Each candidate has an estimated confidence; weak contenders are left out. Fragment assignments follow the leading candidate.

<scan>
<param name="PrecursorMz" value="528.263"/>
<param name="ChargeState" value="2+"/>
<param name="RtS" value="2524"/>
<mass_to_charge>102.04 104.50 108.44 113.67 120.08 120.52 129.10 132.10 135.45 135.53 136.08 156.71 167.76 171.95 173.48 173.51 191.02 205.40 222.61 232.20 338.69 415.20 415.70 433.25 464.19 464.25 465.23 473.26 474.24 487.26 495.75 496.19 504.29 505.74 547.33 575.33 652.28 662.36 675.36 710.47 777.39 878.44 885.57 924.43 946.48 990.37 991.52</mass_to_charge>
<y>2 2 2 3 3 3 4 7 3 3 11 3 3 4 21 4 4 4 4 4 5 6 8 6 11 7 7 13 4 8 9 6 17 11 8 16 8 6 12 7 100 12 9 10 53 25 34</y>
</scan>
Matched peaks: y1 (132.10), b3 (433.25), b4 (504.29), b5 (575.33), b6 (662.36), b7 (777.39), b8 (924.43), a5 (547.33), imm Y (136.08)
Possible sequences:
* RLYAASDM[+15.9949]L | firm, 99%
Share of listed intensity explained: 35%
Bonds covered: 6 of 8
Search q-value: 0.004
Observed mass: 1054.511 Da

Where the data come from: The sample under study is from Homo sapiens. Experimental condition: run type: fraction series; strain: SK-N-MC expressing HLA-A*02:01; material: cells; health: Ewing sarcoma; treatment: untreated; extract: HLA class I peptides (bb7.2 immunoprecipitation); fraction: 10. Which protease was used? None; the peptides were measured undigested. Spectra from Orbitrap Fusion.